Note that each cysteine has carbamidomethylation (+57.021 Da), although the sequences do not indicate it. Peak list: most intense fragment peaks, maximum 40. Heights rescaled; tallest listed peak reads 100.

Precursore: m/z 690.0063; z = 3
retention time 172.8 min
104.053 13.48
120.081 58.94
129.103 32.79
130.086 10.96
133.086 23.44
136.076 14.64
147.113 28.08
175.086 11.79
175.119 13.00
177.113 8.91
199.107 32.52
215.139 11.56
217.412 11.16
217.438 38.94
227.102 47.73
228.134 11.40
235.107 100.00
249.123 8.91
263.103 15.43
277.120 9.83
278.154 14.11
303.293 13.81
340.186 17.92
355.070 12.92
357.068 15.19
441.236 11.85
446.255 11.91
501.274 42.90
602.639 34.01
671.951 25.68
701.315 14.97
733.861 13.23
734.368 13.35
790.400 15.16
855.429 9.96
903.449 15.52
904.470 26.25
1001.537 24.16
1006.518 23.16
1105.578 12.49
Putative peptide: DFPELTMEVDGKVESIMK [90%]
PTMs: none; Formula: C90H146N20O31S2; Theoretical neutral mass: 2066.9904 Da; Precursor error: +3.2 ppm; Matched intensity: 51%; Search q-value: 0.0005; Protein: V-type proton ATPase catalytic subunit A (ATP6V1A, P38606); Precursor neutral mass: 2066.997 Da; Residues the ladder does not order: D1-F2, P3-E4, T6-E8, G11-I16
Marked peaks: Imm-M (104.053), Imm-F (120.081), y1-H2O (129.103), y1-NH3 (130.086), y1 (147.113), a2 (235.107), b2 (263.103), y2 (278.154), internal PEL (340.186), y8 2+ (446.255), y16 3+ (602.639), internal PELTME (701.315), y13 2+ (733.861), y13 2+ iso1 (734.368), y14 2+ (790.400), y16 2+ (903.449), y9 (1006.518), y10 (1105.578)

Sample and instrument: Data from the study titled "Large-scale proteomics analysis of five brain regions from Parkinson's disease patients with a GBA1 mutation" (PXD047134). Species: Homo sapiens. Tissue lysed in 5% SDS, S-Trap digestion with trypsin, nanoUPLC C18 (T3 HSS) 150 min gradient, Q Exactive HFX, data-dependent acquisition Top20. Sample conditions: material: brain tissue; clinical group: idiopathic Parkinson's disease. Protein cleavage by trypsin. The technique used to fragment the peptides was HCD.